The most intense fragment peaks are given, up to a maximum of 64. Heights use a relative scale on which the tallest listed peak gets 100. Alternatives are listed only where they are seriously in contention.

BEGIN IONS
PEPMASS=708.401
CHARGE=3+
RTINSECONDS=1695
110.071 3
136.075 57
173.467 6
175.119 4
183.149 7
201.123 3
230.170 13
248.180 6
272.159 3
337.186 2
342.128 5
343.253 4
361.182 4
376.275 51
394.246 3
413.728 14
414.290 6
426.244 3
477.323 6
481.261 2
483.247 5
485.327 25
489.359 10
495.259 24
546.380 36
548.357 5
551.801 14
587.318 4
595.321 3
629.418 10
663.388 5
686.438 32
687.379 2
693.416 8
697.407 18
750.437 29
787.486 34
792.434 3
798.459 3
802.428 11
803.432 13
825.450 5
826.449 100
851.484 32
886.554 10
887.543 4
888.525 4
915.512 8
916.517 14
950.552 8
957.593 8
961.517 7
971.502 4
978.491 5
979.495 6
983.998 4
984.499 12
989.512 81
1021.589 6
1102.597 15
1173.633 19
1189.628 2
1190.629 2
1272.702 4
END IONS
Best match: [TMT6plex]-IAAPDEYLAVTGM[Oxidation]GIK[TMT6plex], firm, 99%
Mods: a TMT 6/10/11-plex tag on the N-terminus, oxidation on M13 and a TMT 6/10/11-plex tag on K16; Calculated monoisotopic mass: 2122.1750 Da; From protein: Band 7 domain-containing protein (CTHT_0019930, G0S372); Residues: 7-22; Measured neutral mass: 2122.181 Da
Fragment matches: imm Y = 136.075; internal VT = 201.123; intact tag = 230.170; internal AVT = 272.159; internal PDE = 342.128; b1 = 343.253; y1 = 376.275; y6-CH4SO²⁺ = 394.246; b2 = 414.290; y6²⁺ = 426.244; b3 = 485.327; y2 = 489.359; y3 = 546.380; y4-CH4SO = 629.418; y5-CH4SO = 686.438; y4 = 693.416; b5 = 697.407; y5 = 750.437; y6-CH4SO = 787.486; a6 = 798.459; b6 = 826.449; y6 = 851.484; y7-CH4SO = 886.554; y7 = 950.552; y8-CH4SO = 957.593; a7 = 961.517; b7-H2O = 971.502; b7 = 989.512; y8 = 1021.589; b8 = 1102.597; b9 = 1173.633; b10 = 1272.702

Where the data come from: Species sampled: Thermochaetoides thermophila. Recorded for this sample: strain: CGMCC 3.17990; material: mycelium; medium: CCM medium; time: 3 days growth; temperature: 30, 50 and 55 °C mixed in one TMT set; fraction: 10. Cleavage enzyme: trypsin. The instrument was Q Exactive Plus, and the fragmentation method was HCD.